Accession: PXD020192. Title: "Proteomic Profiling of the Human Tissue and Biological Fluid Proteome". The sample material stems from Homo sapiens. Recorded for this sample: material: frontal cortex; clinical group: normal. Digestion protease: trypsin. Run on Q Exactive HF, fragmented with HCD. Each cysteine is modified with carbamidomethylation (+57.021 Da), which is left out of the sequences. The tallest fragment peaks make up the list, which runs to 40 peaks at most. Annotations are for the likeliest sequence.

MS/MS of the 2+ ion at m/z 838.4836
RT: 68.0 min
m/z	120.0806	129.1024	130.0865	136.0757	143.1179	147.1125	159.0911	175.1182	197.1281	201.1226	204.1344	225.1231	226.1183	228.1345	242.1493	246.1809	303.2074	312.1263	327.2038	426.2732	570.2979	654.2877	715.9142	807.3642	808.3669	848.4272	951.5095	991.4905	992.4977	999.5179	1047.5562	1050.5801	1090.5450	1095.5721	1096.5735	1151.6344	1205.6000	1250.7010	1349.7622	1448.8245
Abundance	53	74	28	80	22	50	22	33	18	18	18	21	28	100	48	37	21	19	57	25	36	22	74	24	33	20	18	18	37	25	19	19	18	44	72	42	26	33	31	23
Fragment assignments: {"147.1125": "y(1)", "204.1344": "y(2)", "951.5095": "y(8)", "1050.5801": "y(9)", "1151.6344": "y(10)", "1250.7010": "y(11)", "1349.7622": "y(12)", "1448.8245": "y(13)", "228.1345": "b(2)", "327.2038": "b(3)", "426.2732": "b(4)", "129.1024": "y(1)-H2O", "130.0865": "y(1)-NH3", "715.9142": "y(13)-H2O(2+)", "201.1226": "internal VT", "136.0757": "imm(Y)"}
Peptide candidates: {"VQVVVTVLDYDKIGK": "more likely than not", "VQVVVTVLDYDKLGK": "less likely"}
These differ only by I and L, which have the same mass.